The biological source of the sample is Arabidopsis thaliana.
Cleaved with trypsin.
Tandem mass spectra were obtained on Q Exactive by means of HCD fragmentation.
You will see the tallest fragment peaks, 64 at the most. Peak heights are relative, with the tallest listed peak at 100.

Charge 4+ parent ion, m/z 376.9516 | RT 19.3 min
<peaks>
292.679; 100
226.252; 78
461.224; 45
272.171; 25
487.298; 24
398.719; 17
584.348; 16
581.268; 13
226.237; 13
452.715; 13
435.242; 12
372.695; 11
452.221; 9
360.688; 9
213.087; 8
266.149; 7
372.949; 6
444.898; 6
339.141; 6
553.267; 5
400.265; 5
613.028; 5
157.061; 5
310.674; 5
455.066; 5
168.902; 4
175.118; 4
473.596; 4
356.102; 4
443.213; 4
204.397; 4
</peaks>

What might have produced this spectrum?
SNHLEKPDPSKPR, 0.99

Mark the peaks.
175.118 is y1, 213.087 is internal PD, 266.149 is y7^3+, 272.171 is y2, 292.679 is y5^2+, 339.141 is b3, 372.695 is p-NH3^4+, 372.949 is p-NH3^4+ 13C, 398.719 is y7^2+, 400.265 is y3, 435.242 is y11^3+, 452.221 is b4, 452.715 is b8-NH3^2+, 461.224 is b8^2+, 487.298 is y4, 553.267 is b10^2+, 581.268 is b5, 584.348 is y5

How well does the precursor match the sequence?
Taking 376.9521 as the calculated m/z, the error equals -1.4 ppm.

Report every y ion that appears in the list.
y1, y2, y3, y4, y5, y7 and y11.

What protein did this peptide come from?
Beta-glucosidase 23 (BGLU23, Q9SR37), residues 351 to 363 (other genes whose proteins hold it: 2).

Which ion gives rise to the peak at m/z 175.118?
Assignment for m/z 175.118: y1, i.e. the last residue (R), charge 1+.